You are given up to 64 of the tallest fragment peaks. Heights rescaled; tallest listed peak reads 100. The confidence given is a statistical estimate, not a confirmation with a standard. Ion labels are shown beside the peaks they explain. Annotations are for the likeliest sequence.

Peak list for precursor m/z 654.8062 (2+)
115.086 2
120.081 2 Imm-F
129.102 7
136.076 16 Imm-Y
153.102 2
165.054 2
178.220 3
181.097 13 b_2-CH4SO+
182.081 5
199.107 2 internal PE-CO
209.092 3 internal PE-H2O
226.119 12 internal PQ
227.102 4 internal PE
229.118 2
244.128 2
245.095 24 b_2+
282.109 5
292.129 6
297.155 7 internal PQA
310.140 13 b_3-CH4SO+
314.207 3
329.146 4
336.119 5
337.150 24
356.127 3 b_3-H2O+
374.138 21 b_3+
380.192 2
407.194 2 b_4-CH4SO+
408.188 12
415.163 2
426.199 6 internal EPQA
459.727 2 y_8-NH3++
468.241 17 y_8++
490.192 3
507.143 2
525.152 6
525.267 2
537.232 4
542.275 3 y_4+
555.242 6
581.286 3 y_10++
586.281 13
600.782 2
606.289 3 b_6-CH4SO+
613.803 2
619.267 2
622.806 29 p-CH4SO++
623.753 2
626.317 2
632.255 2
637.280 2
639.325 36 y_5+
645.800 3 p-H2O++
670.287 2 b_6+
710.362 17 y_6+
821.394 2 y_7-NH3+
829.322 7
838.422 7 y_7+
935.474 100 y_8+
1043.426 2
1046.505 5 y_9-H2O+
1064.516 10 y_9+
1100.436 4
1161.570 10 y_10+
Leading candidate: M(+15.99)PEPQAPGRYF (almost certain)
Molecular formula: C59H85N15O17S
Theoretical neutral mass: 1307.5969 Da
Precursor mass error: +0.8 ppm
Explained intensity: 72%
Observed mass: 1307.598 Da
Order not shown by the fragments: G8-F11

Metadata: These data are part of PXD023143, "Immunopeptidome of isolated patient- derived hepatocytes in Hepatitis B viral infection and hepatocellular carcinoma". The sample material stems from Homo sapiens. Conditions of this sample: extract: HLA-I bound peptides (immunoprecipitation). Prep note: protease digestion skipped. Data were collected with HCD fragmentation on Orbitrap Fusion Lumos.